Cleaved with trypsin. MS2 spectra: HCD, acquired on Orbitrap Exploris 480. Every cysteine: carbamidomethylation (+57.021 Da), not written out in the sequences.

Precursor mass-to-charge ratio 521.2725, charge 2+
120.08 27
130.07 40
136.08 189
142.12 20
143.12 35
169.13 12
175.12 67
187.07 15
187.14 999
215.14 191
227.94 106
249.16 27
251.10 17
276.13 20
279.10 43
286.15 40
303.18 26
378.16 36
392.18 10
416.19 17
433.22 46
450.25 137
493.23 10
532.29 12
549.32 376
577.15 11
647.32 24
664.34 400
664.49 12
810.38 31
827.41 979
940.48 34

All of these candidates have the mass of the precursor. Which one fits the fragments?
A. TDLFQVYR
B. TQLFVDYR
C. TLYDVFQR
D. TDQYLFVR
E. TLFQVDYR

C: TLYDVFQR.

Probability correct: 0.99
Peak labels: 175.12: y1 | 303.18: y2 | 450.25: y3 | 549.32: y4 | 664.34: y5 | 827.41: y6 | 940.48: y7 | 215.14: b2 | 493.23: b4 | 286.15: y2-NH3 | 433.22: y3-NH3 | 532.29: y4-NH3 | 647.32: y5-NH3 | 810.38: y6-NH3 | 187.14: a2 | 251.10: int(YD-CO) | 276.13: int(FQ) | 279.10: int(YD) | 378.16: int(YDV) | 392.18: int(LYD) | 120.08: Imm-F | 136.08: Imm-Y